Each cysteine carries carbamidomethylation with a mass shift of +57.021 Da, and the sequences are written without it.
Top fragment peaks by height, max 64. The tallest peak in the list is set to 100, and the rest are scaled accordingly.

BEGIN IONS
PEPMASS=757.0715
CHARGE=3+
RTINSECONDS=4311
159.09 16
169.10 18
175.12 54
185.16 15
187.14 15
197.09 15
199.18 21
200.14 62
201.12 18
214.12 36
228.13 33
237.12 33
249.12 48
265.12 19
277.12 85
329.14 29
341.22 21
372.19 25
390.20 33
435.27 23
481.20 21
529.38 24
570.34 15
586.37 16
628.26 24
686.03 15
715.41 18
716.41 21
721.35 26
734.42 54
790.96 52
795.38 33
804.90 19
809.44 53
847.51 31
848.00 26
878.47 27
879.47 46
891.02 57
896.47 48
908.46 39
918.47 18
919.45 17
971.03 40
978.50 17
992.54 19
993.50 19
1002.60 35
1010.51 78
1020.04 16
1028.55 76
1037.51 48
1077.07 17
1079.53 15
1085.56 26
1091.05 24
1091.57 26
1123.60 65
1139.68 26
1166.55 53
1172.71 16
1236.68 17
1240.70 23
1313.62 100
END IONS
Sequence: VNDCSLINLTHSTAVDILKR
Probability correct: 99%
Mods: only the fixed ones; Formula: C96H165N29O32S; Calculated monoisotopic mass: 2268.1896 Da; Cleavages seen: 12 of 19; Neutral mass: 2268.193 Da; Stretches of unproven order: N8-L9, S12-D16, I17-K19
Peak labels:
y1	175.12
b2-17	197.09
y3-17^2	200.14
b2	214.12
b3	329.14
LIN internal	341.22
y4	529.38
y10^2	570.34
y18^3	686.03
y13^2	734.42
y14^2	790.96
y15^2	847.51
y16^2	891.02
y17^2	971.03
y9	1002.60
y18-17^2	1020.04
y18^2	1028.55
y19-17^2	1077.07
y19^2	1085.56
y11	1240.70
Probably mixed in: EFILNSPTLTSYK (2+, m/z 756.90): b2 277.12, b3 390.20, y7 809.44, y8 896.47, y9 1010.51, y10 1123.60, y11 1236.68

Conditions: The sample comes from Nasonia vitripennis. Digestion was done with trypsin. MS/MS acquired on Q Exactive HF.